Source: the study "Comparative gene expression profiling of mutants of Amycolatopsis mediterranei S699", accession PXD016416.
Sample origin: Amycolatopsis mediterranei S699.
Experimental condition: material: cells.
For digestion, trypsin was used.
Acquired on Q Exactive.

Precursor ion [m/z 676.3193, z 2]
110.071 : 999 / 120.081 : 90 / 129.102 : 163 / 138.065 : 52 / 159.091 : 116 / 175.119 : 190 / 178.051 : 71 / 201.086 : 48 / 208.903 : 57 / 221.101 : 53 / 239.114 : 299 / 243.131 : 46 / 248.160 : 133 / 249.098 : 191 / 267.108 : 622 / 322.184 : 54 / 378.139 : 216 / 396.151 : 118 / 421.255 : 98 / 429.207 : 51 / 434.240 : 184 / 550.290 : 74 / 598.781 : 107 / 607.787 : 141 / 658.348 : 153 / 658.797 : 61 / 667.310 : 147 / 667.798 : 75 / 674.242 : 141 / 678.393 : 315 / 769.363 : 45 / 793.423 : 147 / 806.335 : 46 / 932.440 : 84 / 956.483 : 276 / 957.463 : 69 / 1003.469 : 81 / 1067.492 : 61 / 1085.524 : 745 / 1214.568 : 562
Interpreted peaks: 110.071 is immonium H | 1085.524 is y8 | 267.108 is b2 | 1214.568 is y9 | 678.393 is y5 | 239.114 is a2 | 956.483 is y7 | 378.139 is b3-H2O | 249.098 is b2-H2O | 175.119 is y1 | 667.310 is parent-H2O(2+) | 793.423 is y6 | 674.242 is b5 | 607.787 is y9(2+) | 396.151 is b3 | 598.781 is y9-H2O(2+) | 421.255 is y3 | 120.081 is immonium F | 667.798 is parent-NH3(2+) | 322.184 is y2
Best candidate: HEEYDKEVFR (confidence 0.99)
Elemental formula: C60H86N16O20; Mass error: +2.7 ppm; Bond coverage: 8 of 9; From protein: Adenosylhomocysteinase (ahcY, A0A9R0UD78); Taxon: Amycolatopsis mediterranei; Order not shown by the fragments: K6-E7